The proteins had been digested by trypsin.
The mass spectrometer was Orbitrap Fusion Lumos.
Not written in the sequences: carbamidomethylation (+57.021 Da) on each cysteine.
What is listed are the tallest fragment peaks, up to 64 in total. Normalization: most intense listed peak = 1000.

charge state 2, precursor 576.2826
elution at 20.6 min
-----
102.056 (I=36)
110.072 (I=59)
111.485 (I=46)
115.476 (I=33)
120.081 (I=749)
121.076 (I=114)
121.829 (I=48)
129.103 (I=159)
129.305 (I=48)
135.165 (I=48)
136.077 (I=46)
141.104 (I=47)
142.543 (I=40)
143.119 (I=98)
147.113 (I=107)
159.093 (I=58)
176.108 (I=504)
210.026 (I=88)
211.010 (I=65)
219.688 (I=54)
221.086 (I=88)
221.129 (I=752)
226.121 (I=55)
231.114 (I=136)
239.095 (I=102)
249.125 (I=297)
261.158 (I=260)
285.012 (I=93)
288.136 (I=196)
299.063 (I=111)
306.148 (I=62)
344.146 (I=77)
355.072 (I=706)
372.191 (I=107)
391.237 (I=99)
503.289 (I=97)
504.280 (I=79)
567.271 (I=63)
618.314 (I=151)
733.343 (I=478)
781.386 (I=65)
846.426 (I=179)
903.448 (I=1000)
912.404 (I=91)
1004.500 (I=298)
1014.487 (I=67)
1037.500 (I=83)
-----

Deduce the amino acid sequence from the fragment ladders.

For precursor m/z 576.2826 and charge 2+: neutral mass 1150.551 Da.

Take water plus a proton (19.018) as the start and read the y series from the C-terminus:
y1 147.113: +128.095 = K
y2 261.158: +114.045 = N
y4 503.289: +242.131 = a gap that may be E + L/I, or K + N (this step gives no order)
y5 618.314: +115.025 = D
y6 733.343: +115.029 = D
y7 846.426: +113.083 = L/I
y8 903.448: +57.022 = G
y9 1004.500: +101.052 = T
Final y -> MH+: 147.06 = F

The b series goes from the N-terminus, and its starting value is a proton (1.007):
b2 249.125: +248.118 = a gap that may be F + T (this step gives no order)
b3 306.148: +57.023 = G

Partial sequence: FTGLDD(242.131 Da)NK. Each L may be isoleucine.

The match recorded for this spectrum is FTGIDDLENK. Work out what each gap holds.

- LE: calculated 242.127, observed 242.131
Total: 1150.551 Da calculated, 1150.551 Da from the precursor.

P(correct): 0.99
Explained peaks: 102.056 immonium E; 120.081 immonium F; 129.103 y1-H2O; 147.113 y1; 221.129 a2; 231.114 b2-H2O; 249.125 b2; 261.158 y2; 288.136 b3-H2O; 306.148 b3; 344.146 internal-IDD; 372.191 y3-H2O; 503.289 y4; 618.314 y5; 733.343 y6; 846.426 y7; 903.448 y8; 1004.500 y9